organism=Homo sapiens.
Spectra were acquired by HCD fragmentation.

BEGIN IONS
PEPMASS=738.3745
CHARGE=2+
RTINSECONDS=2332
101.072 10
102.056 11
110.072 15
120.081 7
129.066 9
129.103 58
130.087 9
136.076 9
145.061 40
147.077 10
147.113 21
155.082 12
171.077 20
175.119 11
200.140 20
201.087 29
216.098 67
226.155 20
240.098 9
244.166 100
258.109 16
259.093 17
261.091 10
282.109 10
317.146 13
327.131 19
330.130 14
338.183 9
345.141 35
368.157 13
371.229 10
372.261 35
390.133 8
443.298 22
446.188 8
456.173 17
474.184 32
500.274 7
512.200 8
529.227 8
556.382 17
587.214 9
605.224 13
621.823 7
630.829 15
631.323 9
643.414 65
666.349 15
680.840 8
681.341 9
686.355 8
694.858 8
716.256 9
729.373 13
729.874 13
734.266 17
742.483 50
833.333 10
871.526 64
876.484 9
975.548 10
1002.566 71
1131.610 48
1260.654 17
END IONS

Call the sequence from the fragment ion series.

The precursor ion (m/z 738.3745, charge 2+) has a neutral mass of 1474.734 Da.

y ladder, read from the C-terminal end, beginning with water plus a proton (19.018):
y1 147.113: +128.095 = K
y2 244.166: +97.053 = P
y3 372.261: +128.095 = K
y4 443.298: +71.037 = A
y5 556.382: +113.084 = L/I
y6 643.414: +87.032 = S
y7 742.483: +99.069 = V
y8 871.526: +129.043 = E
y9 1002.566: +131.040 = M
y10 1131.610: +129.044 = E
y11 1260.654: +129.044 = E
Remaining mass between the last y ion and MH+: 215.09 = a gap that fits N + T, or Q + S (order open)

The b-ion series, read from the N-terminus, with a start of 1.007 (one proton):
b2 145.061: +144.054 = a gap that fits G + S (order open)
b3 216.098: +71.037 = A
b4 345.141: +129.043 = E
b5 474.184: +129.043 = E
b6 605.224: +131.040 = M
b7 734.266: +129.042 = E
b8 833.333: +99.067 = V

Result: [gap 144.054]AEEMEVSLAKPK, incomplete where a mass is shown. Any L could be I.

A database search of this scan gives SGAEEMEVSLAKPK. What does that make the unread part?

144.054: SG, 144.053 by calculation
Calculated mass 1474.734 Da; observed 1474.734 Da.

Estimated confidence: confident
Ion assignments:
y2	244.166
y9	1002.566
b3	216.098
y6	643.414
y8	871.526
y1-H2O	129.103
y7	742.483
y10	1131.610
b2	145.061
b4	345.141
y3	372.261
b5	474.184
internal AE	201.087
y4	443.298
y1	147.113
y2-H2O	226.155
internal AK	200.140
b4-H2O	327.131
b5-H2O	456.173
y5	556.382
internal EE	259.093
y11	1260.654
b7	734.266
internal GAE	258.109
y11++	630.829
y12++	666.349
internal AEE	330.130
parent-H2O++ M+1	729.874
a4	317.146
b6	605.224
parent-H2O++	729.373
E immonium	102.056
internal VSLA	371.229
internal EM	261.091
b8	833.333
internal GA-CO	101.072
internal GA	129.066
y1-NH3	130.087
b7-H2O	716.256
internal GAE-H2O	240.098
b6-H2O	587.214
internal EEM	390.133
y13++	694.858
a5	446.188
y11-H2O++	621.823